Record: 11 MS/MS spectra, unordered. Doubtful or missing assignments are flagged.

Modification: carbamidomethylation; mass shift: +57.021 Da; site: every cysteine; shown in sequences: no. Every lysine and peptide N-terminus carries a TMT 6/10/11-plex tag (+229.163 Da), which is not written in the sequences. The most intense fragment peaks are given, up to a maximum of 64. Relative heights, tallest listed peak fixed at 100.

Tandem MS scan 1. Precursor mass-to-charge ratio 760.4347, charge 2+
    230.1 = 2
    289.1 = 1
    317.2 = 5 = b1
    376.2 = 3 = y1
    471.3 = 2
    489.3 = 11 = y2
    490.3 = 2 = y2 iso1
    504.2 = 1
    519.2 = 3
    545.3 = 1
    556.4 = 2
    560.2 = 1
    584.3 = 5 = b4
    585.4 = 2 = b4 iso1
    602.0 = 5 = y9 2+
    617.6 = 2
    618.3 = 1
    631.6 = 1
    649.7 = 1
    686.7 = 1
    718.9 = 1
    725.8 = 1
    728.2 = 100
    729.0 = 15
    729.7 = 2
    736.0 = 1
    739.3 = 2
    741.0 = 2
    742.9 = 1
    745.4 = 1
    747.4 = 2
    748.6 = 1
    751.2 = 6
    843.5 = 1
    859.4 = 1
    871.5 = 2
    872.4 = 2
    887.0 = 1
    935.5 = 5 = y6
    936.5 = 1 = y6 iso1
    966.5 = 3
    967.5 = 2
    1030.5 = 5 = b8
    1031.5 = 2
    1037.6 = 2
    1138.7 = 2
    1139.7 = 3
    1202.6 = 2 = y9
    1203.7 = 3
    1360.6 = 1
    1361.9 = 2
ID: SPGLPM[Oxidation]SDLK selected as M+1, confident
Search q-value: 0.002

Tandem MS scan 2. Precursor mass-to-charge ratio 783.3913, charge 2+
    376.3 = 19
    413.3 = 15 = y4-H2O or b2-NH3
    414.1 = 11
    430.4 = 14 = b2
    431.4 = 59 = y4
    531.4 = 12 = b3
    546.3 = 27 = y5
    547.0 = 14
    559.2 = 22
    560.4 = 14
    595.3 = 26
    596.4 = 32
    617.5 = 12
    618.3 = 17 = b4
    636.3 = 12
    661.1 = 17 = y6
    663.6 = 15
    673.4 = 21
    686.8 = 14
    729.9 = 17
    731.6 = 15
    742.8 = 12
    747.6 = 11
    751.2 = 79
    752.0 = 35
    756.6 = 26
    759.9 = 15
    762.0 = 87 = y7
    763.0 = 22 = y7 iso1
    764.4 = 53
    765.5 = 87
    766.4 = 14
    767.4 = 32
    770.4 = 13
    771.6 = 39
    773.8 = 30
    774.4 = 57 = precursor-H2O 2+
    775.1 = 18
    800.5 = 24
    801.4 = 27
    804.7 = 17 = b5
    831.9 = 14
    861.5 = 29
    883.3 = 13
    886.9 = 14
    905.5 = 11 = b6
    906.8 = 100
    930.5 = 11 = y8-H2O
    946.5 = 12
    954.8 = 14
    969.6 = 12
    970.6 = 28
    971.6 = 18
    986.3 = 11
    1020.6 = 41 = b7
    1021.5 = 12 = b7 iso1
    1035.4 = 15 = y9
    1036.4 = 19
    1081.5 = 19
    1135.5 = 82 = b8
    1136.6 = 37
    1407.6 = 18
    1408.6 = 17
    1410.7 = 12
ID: SLTSWTN[Deamidated]DQGAR, confident
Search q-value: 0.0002

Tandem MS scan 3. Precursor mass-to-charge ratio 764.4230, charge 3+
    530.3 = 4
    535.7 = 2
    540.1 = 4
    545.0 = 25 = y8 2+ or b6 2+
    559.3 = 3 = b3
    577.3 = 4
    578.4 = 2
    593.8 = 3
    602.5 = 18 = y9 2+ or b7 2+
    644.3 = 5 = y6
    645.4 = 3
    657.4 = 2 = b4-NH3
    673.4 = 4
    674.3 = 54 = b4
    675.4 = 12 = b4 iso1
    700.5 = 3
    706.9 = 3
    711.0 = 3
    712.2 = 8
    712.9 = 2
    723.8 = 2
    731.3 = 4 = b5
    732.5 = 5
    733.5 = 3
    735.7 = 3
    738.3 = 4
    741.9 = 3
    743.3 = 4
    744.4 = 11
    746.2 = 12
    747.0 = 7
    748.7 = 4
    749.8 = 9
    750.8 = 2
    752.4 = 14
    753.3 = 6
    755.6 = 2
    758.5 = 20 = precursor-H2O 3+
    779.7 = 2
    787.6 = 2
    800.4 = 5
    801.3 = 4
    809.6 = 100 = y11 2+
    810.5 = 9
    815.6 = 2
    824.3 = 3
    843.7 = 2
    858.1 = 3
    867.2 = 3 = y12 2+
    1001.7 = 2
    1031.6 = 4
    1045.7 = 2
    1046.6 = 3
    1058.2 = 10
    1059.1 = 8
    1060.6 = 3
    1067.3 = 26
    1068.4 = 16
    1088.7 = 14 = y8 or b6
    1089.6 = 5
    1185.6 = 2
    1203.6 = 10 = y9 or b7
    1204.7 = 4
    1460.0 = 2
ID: SNQN[Deamidated]GKDSKPSSTPR, confident
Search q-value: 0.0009

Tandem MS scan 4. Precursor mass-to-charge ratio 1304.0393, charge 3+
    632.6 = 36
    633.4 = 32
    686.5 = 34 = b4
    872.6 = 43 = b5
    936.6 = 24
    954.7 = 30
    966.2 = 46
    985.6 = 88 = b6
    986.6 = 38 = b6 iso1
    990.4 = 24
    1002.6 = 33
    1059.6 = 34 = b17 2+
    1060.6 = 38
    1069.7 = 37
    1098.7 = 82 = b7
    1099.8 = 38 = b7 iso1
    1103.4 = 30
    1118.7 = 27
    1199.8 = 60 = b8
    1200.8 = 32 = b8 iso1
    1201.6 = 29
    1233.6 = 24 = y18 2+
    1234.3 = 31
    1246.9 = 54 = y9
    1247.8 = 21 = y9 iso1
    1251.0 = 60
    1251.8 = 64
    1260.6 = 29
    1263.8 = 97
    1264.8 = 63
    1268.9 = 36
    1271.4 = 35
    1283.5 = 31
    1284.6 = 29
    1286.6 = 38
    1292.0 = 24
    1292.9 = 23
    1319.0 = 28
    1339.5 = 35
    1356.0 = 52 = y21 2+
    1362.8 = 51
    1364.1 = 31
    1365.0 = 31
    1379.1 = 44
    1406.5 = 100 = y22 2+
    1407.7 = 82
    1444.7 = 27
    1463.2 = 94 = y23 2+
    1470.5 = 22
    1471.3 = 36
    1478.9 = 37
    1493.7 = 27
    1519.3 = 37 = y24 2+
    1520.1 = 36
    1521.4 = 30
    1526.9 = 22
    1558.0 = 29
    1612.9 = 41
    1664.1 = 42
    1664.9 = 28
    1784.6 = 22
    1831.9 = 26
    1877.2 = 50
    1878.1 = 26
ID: INTQWLLTSGTTEAN[Deamidated]AWKSTLVGHDTFTK selected as M+1, possible

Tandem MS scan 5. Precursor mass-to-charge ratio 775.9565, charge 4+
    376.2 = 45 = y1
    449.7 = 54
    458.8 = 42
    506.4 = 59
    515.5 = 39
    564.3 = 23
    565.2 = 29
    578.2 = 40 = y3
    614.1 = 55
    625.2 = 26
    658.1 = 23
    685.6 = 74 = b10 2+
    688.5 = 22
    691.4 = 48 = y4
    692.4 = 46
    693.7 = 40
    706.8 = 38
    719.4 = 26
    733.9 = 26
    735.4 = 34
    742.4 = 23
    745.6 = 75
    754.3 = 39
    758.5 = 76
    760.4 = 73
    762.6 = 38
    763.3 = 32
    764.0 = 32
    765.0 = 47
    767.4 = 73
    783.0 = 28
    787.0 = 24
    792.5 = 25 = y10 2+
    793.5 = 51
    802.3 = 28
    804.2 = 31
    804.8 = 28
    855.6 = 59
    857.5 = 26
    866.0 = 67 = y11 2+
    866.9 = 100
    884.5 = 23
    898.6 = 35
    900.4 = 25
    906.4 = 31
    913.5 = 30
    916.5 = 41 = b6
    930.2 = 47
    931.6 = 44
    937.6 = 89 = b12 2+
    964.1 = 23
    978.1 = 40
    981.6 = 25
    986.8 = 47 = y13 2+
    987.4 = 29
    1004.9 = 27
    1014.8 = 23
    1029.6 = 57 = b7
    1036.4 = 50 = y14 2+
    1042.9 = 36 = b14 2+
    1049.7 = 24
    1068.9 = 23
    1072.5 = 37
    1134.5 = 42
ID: TLQDQTLVQIFKPLTHSLSDK selected as M+1, confident
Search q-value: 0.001

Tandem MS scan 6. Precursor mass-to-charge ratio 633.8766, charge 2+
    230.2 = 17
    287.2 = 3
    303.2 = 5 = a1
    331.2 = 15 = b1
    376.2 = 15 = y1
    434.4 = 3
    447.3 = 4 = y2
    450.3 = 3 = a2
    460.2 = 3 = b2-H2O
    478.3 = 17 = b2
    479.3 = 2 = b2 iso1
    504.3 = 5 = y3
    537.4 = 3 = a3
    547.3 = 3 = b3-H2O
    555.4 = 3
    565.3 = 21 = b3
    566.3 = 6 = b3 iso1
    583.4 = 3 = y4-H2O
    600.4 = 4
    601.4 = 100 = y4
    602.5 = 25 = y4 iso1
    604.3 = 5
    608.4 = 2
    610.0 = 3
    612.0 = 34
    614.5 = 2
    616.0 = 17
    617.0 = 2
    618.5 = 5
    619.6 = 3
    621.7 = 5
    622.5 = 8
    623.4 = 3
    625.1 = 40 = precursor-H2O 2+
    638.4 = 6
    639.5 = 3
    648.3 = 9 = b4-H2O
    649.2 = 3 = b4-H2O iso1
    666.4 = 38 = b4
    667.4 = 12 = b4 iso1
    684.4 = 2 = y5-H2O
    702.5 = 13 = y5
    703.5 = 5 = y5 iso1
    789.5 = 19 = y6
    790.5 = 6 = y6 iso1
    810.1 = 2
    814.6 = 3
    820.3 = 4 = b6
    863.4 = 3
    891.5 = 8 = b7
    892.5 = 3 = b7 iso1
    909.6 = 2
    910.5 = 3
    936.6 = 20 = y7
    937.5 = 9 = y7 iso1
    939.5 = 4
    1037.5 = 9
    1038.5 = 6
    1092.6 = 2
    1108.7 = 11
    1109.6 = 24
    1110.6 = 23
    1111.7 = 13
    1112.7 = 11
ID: TFSTPGAK, confident
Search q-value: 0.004

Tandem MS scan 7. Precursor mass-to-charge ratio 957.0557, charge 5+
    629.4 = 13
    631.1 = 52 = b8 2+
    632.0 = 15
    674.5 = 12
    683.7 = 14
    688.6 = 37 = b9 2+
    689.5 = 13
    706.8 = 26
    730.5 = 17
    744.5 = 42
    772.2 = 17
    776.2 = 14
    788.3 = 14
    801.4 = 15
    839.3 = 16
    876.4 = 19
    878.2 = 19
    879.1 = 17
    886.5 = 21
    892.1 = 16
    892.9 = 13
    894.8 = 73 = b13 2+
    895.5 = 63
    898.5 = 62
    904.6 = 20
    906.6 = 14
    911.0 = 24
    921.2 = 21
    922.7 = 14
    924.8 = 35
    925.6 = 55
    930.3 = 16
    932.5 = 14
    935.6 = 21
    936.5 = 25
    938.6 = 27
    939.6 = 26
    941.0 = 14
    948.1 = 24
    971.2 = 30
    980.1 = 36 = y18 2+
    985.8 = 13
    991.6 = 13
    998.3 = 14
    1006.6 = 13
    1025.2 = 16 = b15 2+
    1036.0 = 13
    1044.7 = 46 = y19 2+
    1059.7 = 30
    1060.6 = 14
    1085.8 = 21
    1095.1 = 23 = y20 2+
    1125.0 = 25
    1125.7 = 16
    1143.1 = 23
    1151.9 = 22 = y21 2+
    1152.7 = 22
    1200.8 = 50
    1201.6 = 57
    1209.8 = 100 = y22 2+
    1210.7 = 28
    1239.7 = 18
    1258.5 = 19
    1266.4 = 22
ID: SSISSVLKDPDSNPYSLLDNTESDQTADTDASESHHSTNR selected as M+2, possible; else SSISSVLKDPDSN[Deamidated]PYSLLDNTESDQTADTDASESHHSTNR selected as M+1, unlikely; else SSISSVLKDPDSNPYSLLDN[Deamidated]TESDQTADTDASESHHSTNR selected as M+1, unlikely; else SSISSVLKDPDSNPYSLLDNTESDQTADTDASESHHSTN[Deamidated]R selected as M+1, unlikely
A deamidated peptide is hard to tell from a heavier isotope of the unmodified one.

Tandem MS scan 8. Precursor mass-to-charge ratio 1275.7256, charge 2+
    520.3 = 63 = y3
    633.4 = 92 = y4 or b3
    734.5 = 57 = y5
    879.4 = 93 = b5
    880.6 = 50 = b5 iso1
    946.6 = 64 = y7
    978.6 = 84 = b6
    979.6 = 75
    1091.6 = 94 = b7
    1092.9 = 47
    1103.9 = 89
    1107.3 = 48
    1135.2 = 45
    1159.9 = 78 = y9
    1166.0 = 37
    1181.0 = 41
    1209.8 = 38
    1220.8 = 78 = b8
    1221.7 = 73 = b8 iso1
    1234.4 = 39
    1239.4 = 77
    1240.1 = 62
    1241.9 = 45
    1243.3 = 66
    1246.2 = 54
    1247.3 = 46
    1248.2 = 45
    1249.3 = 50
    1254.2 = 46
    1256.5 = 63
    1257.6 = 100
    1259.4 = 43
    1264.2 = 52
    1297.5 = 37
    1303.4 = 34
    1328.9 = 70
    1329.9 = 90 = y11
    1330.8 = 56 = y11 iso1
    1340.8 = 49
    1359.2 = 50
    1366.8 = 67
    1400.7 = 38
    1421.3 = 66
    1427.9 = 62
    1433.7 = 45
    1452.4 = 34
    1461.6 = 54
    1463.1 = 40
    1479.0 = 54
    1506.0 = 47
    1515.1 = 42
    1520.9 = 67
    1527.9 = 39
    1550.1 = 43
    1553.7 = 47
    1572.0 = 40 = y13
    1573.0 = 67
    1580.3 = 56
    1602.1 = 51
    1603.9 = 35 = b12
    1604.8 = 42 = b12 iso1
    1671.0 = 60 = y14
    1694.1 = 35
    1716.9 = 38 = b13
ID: FQQMDVLEGLNVLVTISGK selected as M+1, confident
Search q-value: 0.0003

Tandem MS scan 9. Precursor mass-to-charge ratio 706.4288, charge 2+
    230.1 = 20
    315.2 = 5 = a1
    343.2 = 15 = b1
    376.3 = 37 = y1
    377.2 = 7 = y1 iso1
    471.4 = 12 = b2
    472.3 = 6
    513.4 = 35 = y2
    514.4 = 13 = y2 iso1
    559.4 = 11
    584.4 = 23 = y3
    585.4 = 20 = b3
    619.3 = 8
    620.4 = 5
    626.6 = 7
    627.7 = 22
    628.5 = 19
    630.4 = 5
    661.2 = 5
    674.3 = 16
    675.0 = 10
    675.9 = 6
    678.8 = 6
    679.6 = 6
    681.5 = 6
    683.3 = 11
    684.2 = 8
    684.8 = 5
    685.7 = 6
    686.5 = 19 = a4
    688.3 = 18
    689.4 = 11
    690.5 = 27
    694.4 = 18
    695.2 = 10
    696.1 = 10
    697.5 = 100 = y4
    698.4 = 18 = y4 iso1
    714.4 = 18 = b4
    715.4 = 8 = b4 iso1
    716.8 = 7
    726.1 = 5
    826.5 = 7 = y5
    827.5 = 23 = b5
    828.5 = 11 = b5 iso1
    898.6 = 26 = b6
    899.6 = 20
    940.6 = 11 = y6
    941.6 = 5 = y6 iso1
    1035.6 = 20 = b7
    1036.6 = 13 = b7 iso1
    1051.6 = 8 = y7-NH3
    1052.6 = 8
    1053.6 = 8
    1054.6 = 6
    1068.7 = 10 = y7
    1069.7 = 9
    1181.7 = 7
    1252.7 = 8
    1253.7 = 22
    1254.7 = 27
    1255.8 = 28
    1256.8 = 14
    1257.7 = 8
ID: LQNELAHK selected as M+1, confident
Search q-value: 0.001

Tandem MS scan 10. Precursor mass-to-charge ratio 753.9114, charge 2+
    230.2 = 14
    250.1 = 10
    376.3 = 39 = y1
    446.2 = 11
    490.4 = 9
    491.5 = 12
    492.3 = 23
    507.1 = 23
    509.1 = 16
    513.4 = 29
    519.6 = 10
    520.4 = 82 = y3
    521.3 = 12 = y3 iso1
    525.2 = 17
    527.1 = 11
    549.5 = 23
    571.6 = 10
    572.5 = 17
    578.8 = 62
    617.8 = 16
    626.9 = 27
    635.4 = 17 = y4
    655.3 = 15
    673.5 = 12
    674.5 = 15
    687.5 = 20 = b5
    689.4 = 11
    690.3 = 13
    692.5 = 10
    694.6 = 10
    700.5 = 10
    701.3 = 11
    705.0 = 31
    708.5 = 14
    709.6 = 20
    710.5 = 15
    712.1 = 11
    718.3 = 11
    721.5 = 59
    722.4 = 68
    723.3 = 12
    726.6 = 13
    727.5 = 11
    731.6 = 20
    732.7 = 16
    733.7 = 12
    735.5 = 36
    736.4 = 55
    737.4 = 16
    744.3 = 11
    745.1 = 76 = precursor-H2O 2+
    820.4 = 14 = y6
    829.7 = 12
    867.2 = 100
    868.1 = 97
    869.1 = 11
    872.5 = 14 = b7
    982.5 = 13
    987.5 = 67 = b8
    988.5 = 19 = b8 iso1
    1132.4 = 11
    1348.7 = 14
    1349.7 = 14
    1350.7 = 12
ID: GATVEGQN[Deamidated]GSK, confident
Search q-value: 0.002

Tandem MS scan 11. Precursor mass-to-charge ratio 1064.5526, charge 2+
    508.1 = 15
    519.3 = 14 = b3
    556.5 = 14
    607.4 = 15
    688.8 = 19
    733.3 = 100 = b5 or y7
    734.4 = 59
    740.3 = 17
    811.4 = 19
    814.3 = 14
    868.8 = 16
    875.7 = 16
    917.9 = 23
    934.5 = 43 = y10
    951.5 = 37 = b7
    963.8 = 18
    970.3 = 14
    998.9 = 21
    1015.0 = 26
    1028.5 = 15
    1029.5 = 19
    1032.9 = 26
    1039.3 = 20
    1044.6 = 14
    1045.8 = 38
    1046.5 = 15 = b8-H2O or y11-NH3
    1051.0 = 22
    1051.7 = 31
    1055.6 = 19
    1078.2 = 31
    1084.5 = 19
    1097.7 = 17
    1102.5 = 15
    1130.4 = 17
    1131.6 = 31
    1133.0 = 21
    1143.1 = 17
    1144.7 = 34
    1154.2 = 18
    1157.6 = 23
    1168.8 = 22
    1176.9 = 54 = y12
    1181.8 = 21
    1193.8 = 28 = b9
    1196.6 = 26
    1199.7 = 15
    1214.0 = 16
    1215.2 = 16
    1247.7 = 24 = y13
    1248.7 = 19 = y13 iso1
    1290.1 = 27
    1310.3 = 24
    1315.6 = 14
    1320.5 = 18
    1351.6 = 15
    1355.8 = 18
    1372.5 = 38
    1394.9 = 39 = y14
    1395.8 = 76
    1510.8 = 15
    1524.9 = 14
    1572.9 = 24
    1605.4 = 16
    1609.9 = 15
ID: TGMVDFALESGGGSILSTR selected as M+1, possible

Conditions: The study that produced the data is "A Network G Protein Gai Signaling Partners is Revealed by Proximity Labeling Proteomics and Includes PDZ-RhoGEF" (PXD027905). Species: Homo sapiens. Protease: trypsin. The measurements used Orbitrap Fusion as the mass spectrometer and CID for fragmentation. Fragment m/z values are accurate only to about 0.5.